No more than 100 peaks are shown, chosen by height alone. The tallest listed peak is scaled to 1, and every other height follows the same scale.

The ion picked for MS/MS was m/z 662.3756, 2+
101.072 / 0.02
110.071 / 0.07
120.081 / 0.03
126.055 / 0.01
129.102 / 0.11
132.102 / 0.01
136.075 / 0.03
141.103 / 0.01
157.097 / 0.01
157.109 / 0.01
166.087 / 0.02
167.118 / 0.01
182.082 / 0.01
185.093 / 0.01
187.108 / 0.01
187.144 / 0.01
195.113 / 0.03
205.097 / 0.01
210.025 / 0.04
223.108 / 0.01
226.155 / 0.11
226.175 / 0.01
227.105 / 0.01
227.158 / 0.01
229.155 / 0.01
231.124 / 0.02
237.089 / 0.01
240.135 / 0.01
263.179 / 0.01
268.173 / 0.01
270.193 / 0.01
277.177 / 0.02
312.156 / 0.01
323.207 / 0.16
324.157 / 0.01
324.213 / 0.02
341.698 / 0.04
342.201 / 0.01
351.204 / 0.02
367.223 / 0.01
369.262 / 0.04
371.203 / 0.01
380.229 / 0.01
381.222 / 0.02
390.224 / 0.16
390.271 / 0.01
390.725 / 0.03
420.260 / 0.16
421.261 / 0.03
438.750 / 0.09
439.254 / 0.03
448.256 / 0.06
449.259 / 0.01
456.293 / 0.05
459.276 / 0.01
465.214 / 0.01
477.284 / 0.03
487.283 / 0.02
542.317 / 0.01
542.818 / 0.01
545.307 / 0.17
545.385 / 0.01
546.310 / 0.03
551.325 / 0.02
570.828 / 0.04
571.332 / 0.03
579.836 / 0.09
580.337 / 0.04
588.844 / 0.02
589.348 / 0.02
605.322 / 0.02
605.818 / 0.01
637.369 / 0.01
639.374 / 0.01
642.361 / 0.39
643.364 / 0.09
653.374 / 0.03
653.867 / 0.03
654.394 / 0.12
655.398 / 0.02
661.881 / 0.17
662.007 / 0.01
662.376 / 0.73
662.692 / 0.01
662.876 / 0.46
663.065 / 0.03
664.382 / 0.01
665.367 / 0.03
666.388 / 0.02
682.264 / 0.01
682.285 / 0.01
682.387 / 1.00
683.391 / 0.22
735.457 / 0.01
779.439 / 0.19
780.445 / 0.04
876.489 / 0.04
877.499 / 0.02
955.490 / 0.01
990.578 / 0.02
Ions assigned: 120.08 (F immonium), 157.10 (int(SP-CO)), 166.09 (y1), 167.12 (int(PP-CO)), 185.09 (int(SP)), 187.11 (int(VS)), 195.11 (int(PP)), 205.10 (y2-H2O), 223.11 (y2), 226.16 (int(PK)), 227.11 (int(PE)), 227.16 (int(PK) M+1), 270.19 (b2), 323.21 (int(PPK)), 324.16 (int(PEP)), 324.21 (int(PPK) M+1), 341.70 (b6++), 342.20 (b6++ M+1), 351.20 (y3), 369.26 (b3), 380.23 (int(PPKG)), 381.22 (b7-H2O++), 390.22 (b7++), 390.73 (b7++ M+1), 420.26 (int(PPPK)), 421.26 (int(PPPK) M+1), 438.75 (b8++), 439.25 (b8++ M+1), 448.26 (y4), 449.26 (y4 M+1), 456.29 (b4), 477.28 (int(PPPKG)), 542.32 (b10-H2O++), 542.82 (b10-H2O++ M+1), 545.31 (y5), 546.31 (y5 M+1), 551.33 (b10++), 570.83 (b11-H2O++), 571.33 (b11-H2O++ M+1), 579.84 (b11++), 580.34 (b11++ M+1), 642.36 (y6), 643.36 (y6 M+1), 653.37 (p-H2O++), 653.87 (p-NH3++), 654.39 (a6), 655.40 (a6 M+1), 662.38 (p++), 662.88 (p++ M+1), 664.38 (b6-H2O), 665.37 (b6-NH3), 682.39 (b6), 683.39 (b6 M+1), 779.44 (b7), 780.45 (b7 M+1), 876.49 (b8), 877.50 (b8 M+1), 955.49 (y9)
Peptide candidates:
- RLVSPEPPPKGF (confidence 0.99)
Modifications: none
Formula: C62H98N16O16
Calculated monoisotopic mass: 1322.7347 Da
Explained intensity: 85%
Bonds covered: 9 of 11
Protein's organism: Homo sapiens
Observed mass: 1322.737 Da

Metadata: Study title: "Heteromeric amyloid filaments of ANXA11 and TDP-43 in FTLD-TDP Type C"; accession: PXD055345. Sample species: Homo sapiens. Sample details: material: prefrontal cortex, sarkosyl-insoluble filament extract; clinical group: FTLD-TDP type C; extract: sarkosyl-insoluble, chymotrypsin digest; fraction: 4. The digesting enzyme was chymotrypsin. Mass spectrometer: Q Exactive Plus. Fragmentation method: HCD.